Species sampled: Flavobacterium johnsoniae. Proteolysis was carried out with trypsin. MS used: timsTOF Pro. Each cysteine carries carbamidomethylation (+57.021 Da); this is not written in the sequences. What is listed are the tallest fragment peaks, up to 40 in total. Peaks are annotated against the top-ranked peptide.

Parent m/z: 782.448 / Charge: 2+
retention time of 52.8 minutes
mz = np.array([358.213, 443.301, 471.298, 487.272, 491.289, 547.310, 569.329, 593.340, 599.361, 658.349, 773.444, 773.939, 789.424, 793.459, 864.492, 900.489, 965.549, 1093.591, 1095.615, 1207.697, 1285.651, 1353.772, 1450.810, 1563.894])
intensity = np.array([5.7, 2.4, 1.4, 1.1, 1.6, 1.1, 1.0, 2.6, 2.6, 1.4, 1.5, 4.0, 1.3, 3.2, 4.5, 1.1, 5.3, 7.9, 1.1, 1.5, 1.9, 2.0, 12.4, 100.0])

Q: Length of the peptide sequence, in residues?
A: The peptide has 14 residues.

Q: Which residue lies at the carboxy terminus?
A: Arginine, written R.

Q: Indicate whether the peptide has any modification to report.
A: None.

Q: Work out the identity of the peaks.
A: 593.34: y5, 793.46: y7, 864.49: y8, 965.55: y9, 1093.59: y10, 547.31: y10++, 1353.77: y12, 1450.81: y13, 358.21: b3, 471.30: b4, 599.36: b5, 443.30: a4, 773.44: parent-H2O++, 773.94: parent-NH3++, 1563.89: parent

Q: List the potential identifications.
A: LPFIQTASISFIAR
Conf.: 99%

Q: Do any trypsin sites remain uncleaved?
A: No missed cleavages.

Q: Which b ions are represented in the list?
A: b3, b4 and b5.

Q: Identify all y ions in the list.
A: y5, y7, y8, y9, y10, y12 and y13.